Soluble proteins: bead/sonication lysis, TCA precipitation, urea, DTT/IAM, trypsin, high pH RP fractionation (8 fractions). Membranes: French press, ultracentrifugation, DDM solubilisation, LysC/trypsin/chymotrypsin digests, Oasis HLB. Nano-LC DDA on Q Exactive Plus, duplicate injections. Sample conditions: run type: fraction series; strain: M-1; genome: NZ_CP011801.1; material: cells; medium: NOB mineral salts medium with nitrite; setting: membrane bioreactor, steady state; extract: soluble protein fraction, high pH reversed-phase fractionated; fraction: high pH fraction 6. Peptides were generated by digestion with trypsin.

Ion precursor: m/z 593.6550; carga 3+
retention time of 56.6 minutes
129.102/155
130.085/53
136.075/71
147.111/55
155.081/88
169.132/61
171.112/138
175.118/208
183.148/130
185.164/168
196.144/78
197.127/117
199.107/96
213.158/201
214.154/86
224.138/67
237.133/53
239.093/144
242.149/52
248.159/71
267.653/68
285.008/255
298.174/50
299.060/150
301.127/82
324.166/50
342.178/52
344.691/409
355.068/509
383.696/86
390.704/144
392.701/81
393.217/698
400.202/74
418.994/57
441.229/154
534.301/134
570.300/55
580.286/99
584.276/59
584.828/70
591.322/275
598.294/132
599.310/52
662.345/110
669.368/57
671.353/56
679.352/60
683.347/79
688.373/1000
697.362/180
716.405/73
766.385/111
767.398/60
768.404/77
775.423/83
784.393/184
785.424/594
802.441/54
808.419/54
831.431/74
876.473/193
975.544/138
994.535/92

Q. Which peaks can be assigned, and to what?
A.
y1 +R: 175.118
y4 +PYV: 534.301
y4++: 267.653
y5 +G: 591.322
y6 +P: 688.373
y6++: 344.691
y7 +P: 785.424
y7++: 393.217
b2 +TP: 199.107
b3 +V: 298.174
b5 +YH: 598.294
b6 +V: 697.362
b7 +S: 784.393
b7++: 392.701
b8++ +P: 441.229
b9 +L: 994.535
y6-NH3: 671.353
y7-NH3: 768.404
b5-H2O: 580.286
b6-H2O: 679.352
b7-H2O: 766.385
b7-H2O++: 383.696
a2: 171.112
a5: 570.300
a6: 669.368
internal PG: 155.081
internal PV-CO: 169.132
internal PV: 197.127
internal HV: 237.133
internal YH: 301.127
internal HVS: 324.166
internal PVYHVS: 683.347
immonium Y: 136.075

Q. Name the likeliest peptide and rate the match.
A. TPVYHVSPLPPGPYVR, probability 99%

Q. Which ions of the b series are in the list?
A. b2, b3, b5, b6, b7, b8 and b9.

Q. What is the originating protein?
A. histidine kinase (NITMOv2_0153, A0A0K2G6M1), residues 297 to 312.

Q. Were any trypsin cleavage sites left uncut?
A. No site was missed.

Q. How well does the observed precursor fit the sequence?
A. The theoretical m/z is 593.6578, which gives an error of -4.7 ppm.